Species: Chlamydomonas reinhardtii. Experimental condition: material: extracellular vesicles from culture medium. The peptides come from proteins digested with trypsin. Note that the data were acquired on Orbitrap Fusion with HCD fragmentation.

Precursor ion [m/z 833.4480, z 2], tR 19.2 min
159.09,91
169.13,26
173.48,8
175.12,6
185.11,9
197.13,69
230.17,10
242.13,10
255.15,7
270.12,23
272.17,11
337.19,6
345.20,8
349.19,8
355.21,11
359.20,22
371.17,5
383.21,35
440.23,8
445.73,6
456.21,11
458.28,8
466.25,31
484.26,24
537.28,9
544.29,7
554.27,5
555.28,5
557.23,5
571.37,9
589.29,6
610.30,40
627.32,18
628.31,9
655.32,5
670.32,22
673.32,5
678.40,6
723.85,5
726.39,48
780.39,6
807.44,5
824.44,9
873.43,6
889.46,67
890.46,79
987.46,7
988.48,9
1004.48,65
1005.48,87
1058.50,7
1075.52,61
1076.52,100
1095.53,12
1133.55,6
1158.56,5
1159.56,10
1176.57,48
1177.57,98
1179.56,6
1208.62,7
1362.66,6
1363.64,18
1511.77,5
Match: (+229.16)-DILGC(+57.02)AETGSGK(+229.16), high, 90%
Modifications: a TMT 6/10/11-plex tag on the N-terminus, carbamidomethylation on C5 and a TMT 6/10/11-plex tag on K12
Calculated monoisotopic mass: 1664.8809 Da
Precursor error: +0.3 ppm
Intensity explained: 5%
Bonds covered: 5 of 11
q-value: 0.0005
Protein: RNA helicase (CHLRE_03g158750v5, A0A2K3DW82)
Residues: 160-171
Organism: Chlamydomonas reinhardtii
Order taken from the database: G4-A6, T8-K12
Ion assignments: 678.40 -> y5+, 807.44 -> y6+, 1095.53 -> y9+, 1208.62 -> y10+, 345.20 -> b1+, 458.28 -> b2+, 571.37 -> b3+, 824.44 -> precursor-H2O++, 230.17 -> cleaved tag